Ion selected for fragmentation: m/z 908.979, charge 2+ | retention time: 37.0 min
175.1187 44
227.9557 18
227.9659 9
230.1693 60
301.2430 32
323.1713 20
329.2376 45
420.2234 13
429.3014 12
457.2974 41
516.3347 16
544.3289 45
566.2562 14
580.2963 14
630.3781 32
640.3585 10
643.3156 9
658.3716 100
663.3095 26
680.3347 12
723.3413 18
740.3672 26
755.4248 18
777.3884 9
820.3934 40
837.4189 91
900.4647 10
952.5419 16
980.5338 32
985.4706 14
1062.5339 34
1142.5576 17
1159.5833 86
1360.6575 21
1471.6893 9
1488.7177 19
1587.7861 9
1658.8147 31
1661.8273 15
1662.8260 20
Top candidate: [TMT6plex]-VQSNPPQPPPQQDR
Posterior probability: 99%
Mods: a TMT 6/10/11-plex tag on the N-terminus; Elemental formula: C75[13C]4H126N23[15N]O25; Monoisotopic mass: 1815.9430 Da; Protein match: Terribly reduced optic lobes, isoform BD (trol, A0ACD4DAU3); Cleavage: one end was not made by the enzyme
Fragment ions: {"175.1187": "y1 +R", "643.3156": "y5", "740.3672": "y6 +P", "837.4189": "y7 +P", "1062.5339": "y9 +PQ", "1159.5833": "y10 +P", "580.2963": "y10++", "1360.6575": "y12 +SN", "1488.7177": "y13 +Q", "329.2376": "b1 +[TMT6plex]-V", "457.2974": "b2 +Q", "544.3289": "b3 +S", "658.3716": "b4 +N", "755.4248": "b5 +P", "980.5338": "b7 +PQ", "723.3413": "y6-NH3", "820.3934": "y7-NH3", "1142.5576": "y10-NH3", "1471.6893": "y13-NH3", "640.3585": "b4-H2O", "301.2430": "a1", "429.3014": "a2", "516.3347": "a3", "630.3781": "a4", "952.5419": "a7", "900.4647": "parent-NH3++", "323.1713": "int. PPQ", "420.2234": "int. PPQP", "566.2562": "int. PPQQD", "663.3095": "int. PPPQQD", "230.1693": "whole tag"}

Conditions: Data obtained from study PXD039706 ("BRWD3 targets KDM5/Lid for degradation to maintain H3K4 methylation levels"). The biological source of the sample is Drosophila melanogaster. Sample details: material: embryos; time: 18-24 h after egg laying; extract: anti-HA immunoprecipitation; mixed conditions: BRWD3-HA IP and Oregon-R control IP, 3 replicates each. Cleaved with trypsin. For these measurements the instrument was Orbitrap Fusion and fragmentation was done by HCD.